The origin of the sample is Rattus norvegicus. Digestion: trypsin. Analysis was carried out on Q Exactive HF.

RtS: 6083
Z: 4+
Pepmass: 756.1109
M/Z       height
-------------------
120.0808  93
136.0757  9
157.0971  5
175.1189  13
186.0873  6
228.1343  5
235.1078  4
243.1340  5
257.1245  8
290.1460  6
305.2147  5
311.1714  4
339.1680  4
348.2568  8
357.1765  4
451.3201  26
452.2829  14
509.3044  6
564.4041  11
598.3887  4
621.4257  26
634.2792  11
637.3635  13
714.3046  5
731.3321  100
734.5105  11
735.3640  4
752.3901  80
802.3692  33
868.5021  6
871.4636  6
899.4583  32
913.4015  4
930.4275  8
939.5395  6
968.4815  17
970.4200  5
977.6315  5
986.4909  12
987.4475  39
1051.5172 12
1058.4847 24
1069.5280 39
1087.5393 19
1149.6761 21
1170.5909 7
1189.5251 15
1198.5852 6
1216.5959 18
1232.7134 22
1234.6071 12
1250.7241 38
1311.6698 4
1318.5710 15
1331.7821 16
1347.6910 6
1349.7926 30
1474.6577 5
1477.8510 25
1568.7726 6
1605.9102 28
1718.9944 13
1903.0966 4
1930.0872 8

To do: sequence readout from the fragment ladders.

A neutral mass of 3020.414 Da follows from the precursor at m/z 756.1109 with charge 4+.

From a start of water plus a proton (19.018), the y ions read from the C-terminal end:
y1 175.1189: +156.1011 = R
y2 290.1460: +115.0271 = D
y ion 634.2792: +344.1332 = a gap, left open
y ion 731.3321: +97.0529 = P
y ion 802.3692: +71.0371 = A
y ion 930.4275: +128.0583 = Q
y ion 987.4475: +57.0200 = G
y ion 1058.4847: +71.0372 = A
y ion 1189.5251: +131.0404 = M
y ion 1318.5710: +129.0459 = E
y ion 1474.6577: +156.0867 = a gap that could be R, or G + V
From the last y ion to the intact peptide (MH+): 1546.76 = a gap, left open

Starting from a proton (1.007), the b series reads from the N-terminus:
b1 452.2829: +451.2756 = F with the terminal +304.21
b2 509.3044: +57.0215 = G
b3 637.3635: +128.0591 = Q
b4 752.3901: +115.0266 = D
b5 899.4583: +147.0682 = F
b6 986.4909: +87.0326 = S
b7 1087.5393: +101.0484 = T
b8 1234.6071: +147.0678 = F
b9 1347.6910: +113.0839 = L/I

The complement of y 1474.6577 lies 200.08 from b 1347.6910: a gap that could be A + E

The steps fix (+304.21)-FGQDFSTFL[200.08 Da][156.0867 Da]EMAGQAP[344.1332 Da]DR, where a mass stands for residues that they leave open. L is written for L/I.

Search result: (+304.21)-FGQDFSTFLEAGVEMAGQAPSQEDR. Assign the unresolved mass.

EA weighs 200.080, for the gap of 200.08.
GV weighs 156.090, for the gap of 156.0867.
SQE weighs 344.133, for the gap of 344.1332.
Peptide mass: 3020.415 Da (calculated).

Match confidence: 99%
Marked peaks: 175.1189 y(1); 290.1460 y(2); 634.2792 y(5); 731.3321 y(6); 802.3692 y(7); 930.4275 y(8); 987.4475 y(9); 1058.4847 y(10); 1189.5251 y(11); 1318.5710 y(12); 1474.6577 y(14); 452.2829 b(1); 509.3044 b(2); 637.3635 b(3); 752.3901 b(4); 899.4583 b(5); 986.4909 b(6); 1087.5393 b(7); 1234.6071 b(8); 1347.6910 b(9); 714.3046 y(6)-NH3; 913.4015 y(8)-NH3; 970.4200 y(9)-NH3; 735.3640 b(4)-NH3; 968.4815 b(6)-H2O; 1069.5280 b(7)-H2O; 1216.5959 b(8)-H2O; 871.4636 a(5); 157.0971 int GV; 186.0873 int GQ; 228.1343 int AGV; 235.1078 int FS; 243.1340 int LE; 257.1245 int AGQ; 357.1765 int EAGV; 120.0808 immonium F; 305.2147 whole tag